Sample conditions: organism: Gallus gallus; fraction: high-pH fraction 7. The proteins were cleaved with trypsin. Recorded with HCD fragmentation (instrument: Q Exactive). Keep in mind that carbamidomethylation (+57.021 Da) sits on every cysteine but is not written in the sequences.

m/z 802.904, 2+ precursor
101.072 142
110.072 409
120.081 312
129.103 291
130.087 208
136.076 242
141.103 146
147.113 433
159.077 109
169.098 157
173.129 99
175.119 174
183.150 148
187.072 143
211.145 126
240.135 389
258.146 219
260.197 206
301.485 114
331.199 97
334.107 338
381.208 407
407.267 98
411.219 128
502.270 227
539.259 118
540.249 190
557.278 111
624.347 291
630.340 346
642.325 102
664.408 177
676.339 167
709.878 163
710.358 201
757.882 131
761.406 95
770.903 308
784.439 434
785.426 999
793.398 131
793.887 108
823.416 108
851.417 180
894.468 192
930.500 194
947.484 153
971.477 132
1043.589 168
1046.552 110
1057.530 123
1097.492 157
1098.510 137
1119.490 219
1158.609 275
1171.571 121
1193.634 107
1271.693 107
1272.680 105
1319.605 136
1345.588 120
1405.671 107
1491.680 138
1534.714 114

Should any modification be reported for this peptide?
Yes. To report: oxidation on M3 and deamidation on Q7.

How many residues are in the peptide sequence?
A total of 14 residues.

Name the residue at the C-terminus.
K, lysine.

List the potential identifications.
* GEM(+15.99)LDLQ(+0.98)HGSLFLK, probability 98%

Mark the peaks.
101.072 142 unassigned
110.072 409 H immonium
120.081 312 F immonium
129.103 291 y_1-H2O
130.087 208 y_1-NH3
136.076 242 unassigned
141.103 146 unassigned
147.113 433 y_1
159.077 109 a_2
169.098 157 unassigned
173.129 99 unassigned
175.119 174 unassigned
183.150 148 unassigned
187.072 143 b_2
211.145 126 unassigned
240.135 389 GSL-H2O internal
258.146 219 GSL internal
260.197 206 y_2
301.485 114 unassigned
331.199 97 unassigned
334.107 338 b_3
381.208 407 unassigned
407.267 98 y_3
411.219 128 unassigned
502.270 227 unassigned
539.259 118 unassigned
540.249 190 unassigned
557.278 111 unassigned
624.347 291 unassigned
630.340 346 unassigned
642.325 102 unassigned
664.408 177 y_6
676.339 167 unassigned
709.878 163 y_12²⁺
710.358 201 unassigned
757.882 131 unassigned
761.406 95 unassigned
770.903 308 parent-CH4SO²⁺
784.439 434 y_7-NH3
785.426 999 unassigned
793.398 131 unassigned
793.887 108 parent-H2O²⁺
823.416 108 unassigned
851.417 180 unassigned
894.468 192 unassigned
930.500 194 y_8
947.484 153 unassigned
971.477 132 unassigned
1043.589 168 y_9
1046.552 110 unassigned
1057.530 123 unassigned
1097.492 157 unassigned
1098.510 137 unassigned
1119.490 219 unassigned
1158.609 275 y_10
1171.571 121 unassigned
1193.634 107 unassigned
1271.693 107 y_11
1272.680 105 unassigned
1319.605 136 unassigned
1345.588 120 b_12
1405.671 107 unassigned
1491.680 138 unassigned
1534.714 114 unassigned

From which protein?
L-lactate dehydrogenase B-A chain (ldhba, Q9PVK4, Danio rerio), residues 61 to 74; it is shared, with other genes numbering 1.

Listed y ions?
y1, y2, y3, y6, y8, y9, y10, y11 and y12.

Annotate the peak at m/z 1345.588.
The ion b_12 gives the peak at m/z 1345.588; it corresponds to the first 12 residues (GEMLDLQHGSLF), charge 1+.